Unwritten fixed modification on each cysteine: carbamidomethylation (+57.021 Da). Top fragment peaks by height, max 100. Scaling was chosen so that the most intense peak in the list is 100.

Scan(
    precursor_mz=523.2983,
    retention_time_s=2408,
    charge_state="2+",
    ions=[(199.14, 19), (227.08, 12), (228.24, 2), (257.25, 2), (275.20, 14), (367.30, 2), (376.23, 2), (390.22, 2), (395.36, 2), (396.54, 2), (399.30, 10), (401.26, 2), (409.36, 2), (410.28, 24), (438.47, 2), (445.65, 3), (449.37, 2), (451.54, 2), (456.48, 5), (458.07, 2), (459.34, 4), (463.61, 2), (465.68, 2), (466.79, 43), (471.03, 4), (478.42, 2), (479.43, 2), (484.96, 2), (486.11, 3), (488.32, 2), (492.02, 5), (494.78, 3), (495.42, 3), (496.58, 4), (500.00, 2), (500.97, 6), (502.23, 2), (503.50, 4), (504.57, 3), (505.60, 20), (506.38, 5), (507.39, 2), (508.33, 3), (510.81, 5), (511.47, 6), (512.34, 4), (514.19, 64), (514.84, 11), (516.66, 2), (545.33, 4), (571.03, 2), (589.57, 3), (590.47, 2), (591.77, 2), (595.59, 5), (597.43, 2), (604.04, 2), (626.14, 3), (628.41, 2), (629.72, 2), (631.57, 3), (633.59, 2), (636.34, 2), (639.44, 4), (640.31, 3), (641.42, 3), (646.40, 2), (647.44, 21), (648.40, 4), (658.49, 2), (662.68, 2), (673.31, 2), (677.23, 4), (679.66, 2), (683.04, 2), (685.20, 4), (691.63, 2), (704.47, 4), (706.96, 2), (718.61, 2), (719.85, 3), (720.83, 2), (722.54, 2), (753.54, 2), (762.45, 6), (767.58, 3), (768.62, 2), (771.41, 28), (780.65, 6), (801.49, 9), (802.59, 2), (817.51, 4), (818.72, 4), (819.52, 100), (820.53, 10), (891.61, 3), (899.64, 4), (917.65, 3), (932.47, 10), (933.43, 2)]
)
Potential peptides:
* ILGN(deam)GSLDKK (confidence 99%)
PTMs: deamidation on N4 | Molecular formula: C45H80N12O16 | Calculated monoisotopic mass: 1044.5815 Da | Error: +0.5 ppm | Share of listed intensity explained: 62% | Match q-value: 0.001 | From protein: Large ribosomal subunit protein uL15 (rplO, A6QJ73) | Residues: 111-120 | Protein's organism: Staphylococcus aureus | Measured neutral mass: 1044.582 Da
Assignments: 199.14 = a_2 | 227.08 = b_2 | 257.25 = y_2-H2O | 275.20 = y_2 | 399.30 = b_4 | 410.28 = y_8²⁺ | 466.79 = y_9²⁺ | 503.50 = y_4 | 514.19 = precursor-H2O²⁺ | 639.44 = b_7-NH3 | 647.44 = y_6 | 648.40 = y_6 13C | 762.45 = y_7 | 771.41 = b_8 | 801.49 = y_8-H2O | 802.59 = y_8-H2O 13C | 819.52 = y_8 | 820.53 = y_8 13C | 899.64 = b_9 | 932.47 = y_9 | 933.43 = y_9 13C

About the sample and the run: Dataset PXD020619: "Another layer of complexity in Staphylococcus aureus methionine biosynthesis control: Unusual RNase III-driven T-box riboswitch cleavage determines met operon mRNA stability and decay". Sample species: Staphylococcus aureus subsp. aureus str. Newman. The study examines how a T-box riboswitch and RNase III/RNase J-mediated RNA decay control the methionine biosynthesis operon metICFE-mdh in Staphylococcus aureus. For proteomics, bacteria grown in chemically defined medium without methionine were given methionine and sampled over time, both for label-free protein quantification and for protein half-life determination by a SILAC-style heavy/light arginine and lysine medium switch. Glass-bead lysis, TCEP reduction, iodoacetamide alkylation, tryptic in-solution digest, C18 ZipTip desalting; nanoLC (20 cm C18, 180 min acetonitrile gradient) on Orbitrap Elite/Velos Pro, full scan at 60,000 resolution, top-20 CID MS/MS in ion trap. Proteins were digested with trypsin. Tandem mass spectra were obtained by CID. Fragment masses are of low resolution, good to about 0.5 m/z.